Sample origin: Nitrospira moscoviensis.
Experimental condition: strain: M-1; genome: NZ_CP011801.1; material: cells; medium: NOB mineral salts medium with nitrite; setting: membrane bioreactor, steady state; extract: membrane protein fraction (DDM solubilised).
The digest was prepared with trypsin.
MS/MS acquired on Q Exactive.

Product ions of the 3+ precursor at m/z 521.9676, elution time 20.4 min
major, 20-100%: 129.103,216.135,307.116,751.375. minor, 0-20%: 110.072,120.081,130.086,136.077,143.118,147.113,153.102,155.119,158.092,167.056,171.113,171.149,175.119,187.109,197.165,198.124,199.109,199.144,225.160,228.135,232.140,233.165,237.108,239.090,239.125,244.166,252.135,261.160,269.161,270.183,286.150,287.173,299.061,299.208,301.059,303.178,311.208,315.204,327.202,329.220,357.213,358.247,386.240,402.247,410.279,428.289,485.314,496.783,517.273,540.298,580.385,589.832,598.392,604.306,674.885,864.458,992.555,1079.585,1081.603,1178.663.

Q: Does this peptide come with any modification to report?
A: The answer is no.

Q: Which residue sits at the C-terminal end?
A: R = arginine.

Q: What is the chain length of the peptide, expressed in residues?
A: 15 residues.

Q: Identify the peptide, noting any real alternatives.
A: SKAVVSKLFSDVAGR - confident, 99%

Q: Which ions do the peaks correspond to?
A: 175.12 = y_1 +R, 232.14 = y_2 +G, 303.18 = y_3 +A, 402.25 = y_4 +V, 517.27 = y_5 +D, 604.31 = y_6 +S, 751.38 = y_7 +F, 864.46 = y_8 +L, 992.56 = y_9 +K, 496.78 = y_9²⁺, 1079.59 = y_10 +S, 540.30 = y_10²⁺, 1178.66 = y_11 +V, 589.83 = y_11²⁺, 674.89 = y_13²⁺ +AV, 216.14 = b_2 +SK, 287.17 = b_3 +A, 386.24 = b_4 +V, 485.31 = b_5 +V, 158.09 = y_1-NH3, 286.15 = y_3-NH3, 198.12 = b_2-H2O, 199.11 = b_2-NH3, 269.16 = b_3-H2O, 358.25 = a_4, 143.12 = int. AV-CO, 171.11 = int. AV, 171.15 = int. VV-CO, 187.11 = int. VS, 199.14 = int. VV, 228.14 = int. VAG, 233.17 = int. LF-CO, 261.16 = int. LF, 270.18 = int. AVV, 299.21 = int. KAV, 311.21 = int. SKL-H2O, 315.20 = int. VSK, 329.22 = int. SKL, 357.21 = int. AVVS, 428.29 = int. VSKL, 120.08 = imm(F)

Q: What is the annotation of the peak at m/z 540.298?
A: The ion observed at m/z 540.298 is y_10²⁺. It represents the last 10 residues (SKLFSDVAGR), charge 2+.

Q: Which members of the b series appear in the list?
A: b2, b3, b4 and b5.